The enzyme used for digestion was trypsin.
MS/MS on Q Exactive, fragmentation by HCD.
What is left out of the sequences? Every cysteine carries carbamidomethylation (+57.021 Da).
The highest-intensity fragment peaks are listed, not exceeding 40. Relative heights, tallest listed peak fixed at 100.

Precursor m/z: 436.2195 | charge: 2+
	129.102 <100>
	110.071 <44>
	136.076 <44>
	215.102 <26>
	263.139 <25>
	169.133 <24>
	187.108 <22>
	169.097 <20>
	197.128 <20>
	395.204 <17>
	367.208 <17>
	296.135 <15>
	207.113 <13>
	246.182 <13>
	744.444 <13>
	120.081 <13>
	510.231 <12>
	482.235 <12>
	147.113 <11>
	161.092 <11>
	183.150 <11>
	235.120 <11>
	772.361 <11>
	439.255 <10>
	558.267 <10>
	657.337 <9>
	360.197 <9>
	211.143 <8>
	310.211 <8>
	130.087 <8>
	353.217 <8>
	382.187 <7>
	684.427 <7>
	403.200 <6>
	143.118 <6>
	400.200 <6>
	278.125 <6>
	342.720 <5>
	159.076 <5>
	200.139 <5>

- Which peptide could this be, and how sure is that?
  VDVSAHPF 99%

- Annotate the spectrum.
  {"263.139": "y2+ +PF", "400.200": "y3+ +H", "558.267": "y5+ +SA", "657.337": "y6+ +V", "772.361": "y7+ +D", "215.102": "b2+ +VD", "382.187": "y3-H2O+", "187.108": "a2+", "278.125": "internal SAH-H2O", "296.135": "internal SAH", "395.204": "internal VSAH", "110.071": "Imm-H", "120.081": "Imm-F"}

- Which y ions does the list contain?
  y2, y3, y5, y6 and y7.

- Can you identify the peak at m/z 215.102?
  It is b2+ at m/z 215.102: the first 2 residues (VD), charge 1+.

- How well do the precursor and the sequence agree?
  The mass error is +1.0 ppm, as the calculated m/z is 436.2191.

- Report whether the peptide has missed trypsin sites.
  The peptide contains none.